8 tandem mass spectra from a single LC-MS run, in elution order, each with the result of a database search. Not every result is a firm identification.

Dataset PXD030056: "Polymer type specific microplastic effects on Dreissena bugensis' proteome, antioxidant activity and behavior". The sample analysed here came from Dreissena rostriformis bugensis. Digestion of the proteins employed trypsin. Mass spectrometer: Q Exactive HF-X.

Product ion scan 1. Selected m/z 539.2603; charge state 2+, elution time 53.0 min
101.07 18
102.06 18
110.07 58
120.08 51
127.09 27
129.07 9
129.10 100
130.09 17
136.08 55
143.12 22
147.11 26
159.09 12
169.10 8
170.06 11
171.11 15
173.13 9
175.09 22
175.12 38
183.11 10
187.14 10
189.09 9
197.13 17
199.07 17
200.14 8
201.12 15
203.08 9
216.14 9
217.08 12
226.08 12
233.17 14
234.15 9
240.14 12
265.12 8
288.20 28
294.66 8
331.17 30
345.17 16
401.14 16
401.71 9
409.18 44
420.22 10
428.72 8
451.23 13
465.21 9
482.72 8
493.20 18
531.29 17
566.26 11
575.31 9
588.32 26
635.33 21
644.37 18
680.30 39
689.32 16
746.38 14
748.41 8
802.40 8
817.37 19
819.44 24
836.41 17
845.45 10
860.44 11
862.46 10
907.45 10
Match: LFHNDFER, highly likely, 90%
Elemental formula: C49H68N14O14
Explained intensity: 26%
Order not shown by the fragments: F6-E7
Identified fragments:
* 175.12 = y1
* 451.23 = y3
* 566.26 = y4
* 680.30 = y5
* 817.37 = y6
* 409.18 = y6(2+)
* 482.72 = y7(2+)
* 233.17 = a2
* 102.06 = immonium E
* 110.07 = immonium H
* 120.08 = immonium F

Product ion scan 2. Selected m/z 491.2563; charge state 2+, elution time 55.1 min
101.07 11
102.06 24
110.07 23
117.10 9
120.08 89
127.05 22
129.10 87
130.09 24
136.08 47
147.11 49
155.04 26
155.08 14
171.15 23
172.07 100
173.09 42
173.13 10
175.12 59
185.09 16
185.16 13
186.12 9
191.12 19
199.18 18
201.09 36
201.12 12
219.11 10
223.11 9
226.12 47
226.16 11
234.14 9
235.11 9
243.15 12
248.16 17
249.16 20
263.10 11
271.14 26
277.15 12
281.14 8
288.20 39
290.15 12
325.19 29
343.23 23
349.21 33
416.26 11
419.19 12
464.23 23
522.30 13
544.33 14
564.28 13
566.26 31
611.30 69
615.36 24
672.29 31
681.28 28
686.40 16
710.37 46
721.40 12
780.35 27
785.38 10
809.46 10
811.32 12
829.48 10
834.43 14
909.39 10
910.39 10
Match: GNVVFDTTK with an M+1 precursor, almost certain, 99%
Elemental formula: C43H69N11O15
Explained intensity: 38%
Order not shown by the fragments: G1-N2
Identified fragments:
* 147.11 = y1
* 248.16 = y2
* 349.21 = y3
* 464.23 = y4
* 611.30 = y5
* 710.37 = y6
* 172.07 = b2
* 271.14 = b3
* 129.10 = y1-18
* 130.09 = y1-17
* 155.04 = b2-17
* 243.15 = a3
* 120.08 = immonium F

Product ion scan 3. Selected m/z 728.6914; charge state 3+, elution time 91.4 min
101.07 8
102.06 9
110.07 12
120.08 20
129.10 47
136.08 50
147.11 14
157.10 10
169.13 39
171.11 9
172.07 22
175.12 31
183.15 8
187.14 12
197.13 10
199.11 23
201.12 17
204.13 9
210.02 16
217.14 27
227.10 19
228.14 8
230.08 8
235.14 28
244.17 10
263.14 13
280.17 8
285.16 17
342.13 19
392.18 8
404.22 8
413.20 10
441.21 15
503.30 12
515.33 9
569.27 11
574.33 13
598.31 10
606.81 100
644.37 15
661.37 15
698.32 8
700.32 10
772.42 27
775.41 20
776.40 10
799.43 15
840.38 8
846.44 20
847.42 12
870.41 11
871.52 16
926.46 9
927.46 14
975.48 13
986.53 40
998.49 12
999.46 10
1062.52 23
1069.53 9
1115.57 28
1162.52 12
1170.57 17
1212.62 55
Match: VYEVATFYTM(+15.99)YNREPVGK with an M+1 precursor, about even, 45%
Identified fragments:
* 147.11 = y1
* 204.13 = y2
* 799.43 = y7
* 263.14 = b2
* 392.18 = b3
* 129.10 = y1-18
* 235.14 = a2
* 102.06 = immonium E
* 120.08 = immonium F
* 136.08 = immonium Y

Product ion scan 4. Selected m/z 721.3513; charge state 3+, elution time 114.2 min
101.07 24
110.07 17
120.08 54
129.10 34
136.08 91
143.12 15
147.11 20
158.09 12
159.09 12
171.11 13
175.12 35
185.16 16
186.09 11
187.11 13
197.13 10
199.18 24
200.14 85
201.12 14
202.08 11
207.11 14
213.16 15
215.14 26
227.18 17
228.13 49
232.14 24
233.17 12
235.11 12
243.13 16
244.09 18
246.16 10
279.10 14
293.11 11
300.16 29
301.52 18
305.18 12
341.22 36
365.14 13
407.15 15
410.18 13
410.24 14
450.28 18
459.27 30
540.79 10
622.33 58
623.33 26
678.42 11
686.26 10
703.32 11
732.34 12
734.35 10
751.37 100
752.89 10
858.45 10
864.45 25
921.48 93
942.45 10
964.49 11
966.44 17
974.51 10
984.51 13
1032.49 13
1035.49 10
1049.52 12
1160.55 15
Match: NLINSYYDQQGIEYNLGR with an M+2 precursor, almost certain, 98%
Elemental formula: C95H142N26O32
Explained intensity: 63%
Order not shown by the fragments: N1-L2, N4-Q10, N15-L16
Identified fragments:
* 175.12 = y1
* 232.14 = y2
* 459.27 = y4
* 622.33 = y5
* 751.37 = y6
* 864.45 = y7
* 921.48 = y8
* 228.13 = b2
* 341.22 = b3
* 158.09 = y1-17
* 734.35 = y6-17
* 200.14 = a2
* 143.12 = int GI-28
* 171.11 = int GI
* 186.09 = int QG
* 199.18 = int LI-28
* 202.08 = int NS
* 215.14 = int IE-28
* 227.18 = int LI
* 243.13 = int IE
* 244.09 = int DQ
* 279.10 = int YD
* 293.11 = int EY
* 300.16 = int GIE
* 365.14 = int NSY
* 407.15 = int YDQ
* 101.07 = immonium Q
* 136.08 = immonium Y

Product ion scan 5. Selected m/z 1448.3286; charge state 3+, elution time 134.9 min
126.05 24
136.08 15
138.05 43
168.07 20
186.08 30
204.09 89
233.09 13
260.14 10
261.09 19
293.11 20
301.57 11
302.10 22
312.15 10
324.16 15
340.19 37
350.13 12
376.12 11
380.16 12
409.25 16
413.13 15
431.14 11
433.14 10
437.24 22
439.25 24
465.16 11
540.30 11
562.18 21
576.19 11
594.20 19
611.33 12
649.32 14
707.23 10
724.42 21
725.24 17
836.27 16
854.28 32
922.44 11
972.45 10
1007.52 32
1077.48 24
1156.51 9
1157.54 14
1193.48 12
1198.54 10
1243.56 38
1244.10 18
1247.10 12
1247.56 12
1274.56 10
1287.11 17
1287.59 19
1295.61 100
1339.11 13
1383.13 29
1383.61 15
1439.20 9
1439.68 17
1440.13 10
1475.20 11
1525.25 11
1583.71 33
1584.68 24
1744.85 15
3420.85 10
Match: MEDGEYEPLEVTALSSPPELPDVMKPQDSPSTHAQEQTAS with an M+2 precursor, highly likely, 85%
Elemental formula: C184H286N46O71S2
Explained intensity: 52%
Order not shown by the fragments: M1-E2, P8-E10, T12-A13, L14-S15, E19-L20, P21-K25, P26-D28, P30-S31, T32-S40
Identified fragments:
* 972.45 = y9
* 1156.51 = y11
* 1243.56 = y12
* 1583.71 = y15
* 1077.48 = y20(2+)
* 1198.54 = y22(2+)
* 1247.10 = y23(2+)
* 1295.61 = y24(2+)
* 1339.11 = y25(2+)
* 1439.20 = y27(2+)
* 1525.25 = y29(2+)
* 261.09 = b2
* 376.12 = b3
* 433.14 = b4
* 562.18 = b5
* 725.24 = b6
* 854.28 = b7
* 1193.48 = b10
* 1287.11 = y24-17(2+)
* 707.23 = b6-18
* 836.27 = b7-18
* 233.09 = a2
* 302.10 = int EDG
* 312.15 = int PDV
* 324.16 = int PPE
* 340.19 = int EPL
* 350.13 = int GEY
* 431.14 = int EDGE
* 437.24 = int PPEL
* 439.25 = int PLEV
* 465.16 = int DGEY
* 540.30 = int PLEVT
* 649.32 = int PPELPD
* 136.08 = immonium Y

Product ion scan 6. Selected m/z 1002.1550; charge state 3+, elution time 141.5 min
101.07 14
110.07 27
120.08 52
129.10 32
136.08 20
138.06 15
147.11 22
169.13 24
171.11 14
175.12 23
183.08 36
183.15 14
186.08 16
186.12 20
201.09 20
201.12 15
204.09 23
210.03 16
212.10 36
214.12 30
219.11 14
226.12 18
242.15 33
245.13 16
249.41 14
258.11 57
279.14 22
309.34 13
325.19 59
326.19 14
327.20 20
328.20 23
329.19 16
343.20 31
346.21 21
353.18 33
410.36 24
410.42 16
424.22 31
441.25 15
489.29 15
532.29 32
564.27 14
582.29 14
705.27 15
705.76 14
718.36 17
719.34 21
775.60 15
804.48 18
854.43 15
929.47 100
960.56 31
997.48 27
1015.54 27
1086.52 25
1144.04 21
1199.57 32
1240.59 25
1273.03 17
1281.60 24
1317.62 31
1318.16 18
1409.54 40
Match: EAGLAFQDGDILHVLNHEDPNWWQAK with an M+1 precursor, highly likely, 90%
Elemental formula: C136H195N37O41
Explained intensity: 45%
Order not shown by the fragments: E1-A2, L4-A5, F6-Q7, D8-D19, Q24-A25
Identified fragments:
* 147.11 = y1
* 346.21 = y3
* 532.29 = y4
* 718.36 = y5
* 929.47 = y7
* 1144.04 = y19(2+)
* 1281.60 = y21(2+)
* 201.09 = b2
* 258.11 = b3
* 1086.52 = b20(2+)
* 129.10 = y1-18
* 201.12 = y2-17
* 328.20 = y3-18
* 329.19 = y3-17
* 1199.57 = y20-17(2+)
* 183.08 = b2-18
* 353.18 = b4-18
* 424.22 = b5-18
* 242.15 = int AGL
* 327.20 = int VLN
* 101.07 = immonium Q
* 110.07 = immonium H
* 120.08 = immonium F

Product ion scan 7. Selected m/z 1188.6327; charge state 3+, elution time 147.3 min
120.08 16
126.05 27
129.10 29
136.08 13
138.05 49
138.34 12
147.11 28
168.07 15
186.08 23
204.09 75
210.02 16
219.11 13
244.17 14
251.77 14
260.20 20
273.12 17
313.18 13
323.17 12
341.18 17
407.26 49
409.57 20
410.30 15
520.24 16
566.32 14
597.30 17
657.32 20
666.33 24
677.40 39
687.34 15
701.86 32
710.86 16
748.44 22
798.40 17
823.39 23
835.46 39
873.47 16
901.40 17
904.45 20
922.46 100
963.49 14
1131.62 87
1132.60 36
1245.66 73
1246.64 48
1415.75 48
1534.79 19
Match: FAAEEFKVPAATSAIITNDGIGINPAQSAGNVFLK with an M+2 precursor, highly likely, 85%
Elemental formula: C161H253N41O50
Explained intensity: 54%
Order not shown by the fragments: F1-A2, A3-K7, P9-A14, I15-I21, G22-I23, P25-Q27, G30-V32
Identified fragments:
* 147.11 = y1
* 260.20 = y2
* 407.26 = y3
* 677.40 = y6
* 748.44 = y7
* 835.46 = y8
* 1131.62 = y11
* 566.32 = y11(2+)
* 1245.66 = y12
* 1415.75 = y14
* 219.11 = b2
* 823.39 = b7
* 922.46 = b8
* 710.86 = b14(2+)
* 129.10 = y1-18
* 904.45 = b8-18
* 666.33 = b13-18(2+)
* 701.86 = b14-18(2+)
* 120.08 = immonium F

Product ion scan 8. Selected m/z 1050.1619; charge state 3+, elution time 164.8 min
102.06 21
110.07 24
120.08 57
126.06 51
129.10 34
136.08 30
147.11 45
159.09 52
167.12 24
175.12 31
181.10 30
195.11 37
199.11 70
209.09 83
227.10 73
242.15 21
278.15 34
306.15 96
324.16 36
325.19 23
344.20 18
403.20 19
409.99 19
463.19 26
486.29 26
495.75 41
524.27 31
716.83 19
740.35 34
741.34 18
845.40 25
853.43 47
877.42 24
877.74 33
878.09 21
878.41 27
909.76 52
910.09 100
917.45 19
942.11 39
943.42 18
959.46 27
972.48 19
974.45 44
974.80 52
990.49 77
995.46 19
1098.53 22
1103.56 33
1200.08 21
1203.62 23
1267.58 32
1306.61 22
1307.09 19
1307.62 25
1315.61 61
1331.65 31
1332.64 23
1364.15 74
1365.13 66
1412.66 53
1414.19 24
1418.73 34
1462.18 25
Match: EPPPPAPEEQSWADTPSEVIHLTDETFK with an M+1 precursor, highly likely, 90%
Elemental formula: C141H207N33O49
Explained intensity: 53%
Order not shown by the fragments: E1-P2, A6-P16, S17-V19, T23-D24, E25-F27
Identified fragments:
* 147.11 = y1
* 524.27 = y4
* 740.35 = y6
* 853.43 = y7
* 990.49 = y8
* 495.75 = y8(2+)
* 1103.56 = y9
* 1418.73 = y12
* 1315.61 = y23(2+)
* 1364.15 = y24(2+)
* 1412.66 = y25(2+)
* 942.11 = y25(3+)
* 227.10 = b2
* 324.16 = b3
* 129.10 = y1-18
* 972.48 = y8-18
* 1306.61 = y23-18(2+)
* 1307.09 = y23-17(2+)
* 209.09 = b2-18
* 306.15 = b3-18
* 403.20 = b4-18
* 102.06 = a1
* 199.11 = a2
* 167.12 = int PP-28
* 195.11 = int PP
* 110.07 = immonium H
* 120.08 = immonium F
* 159.09 = immonium W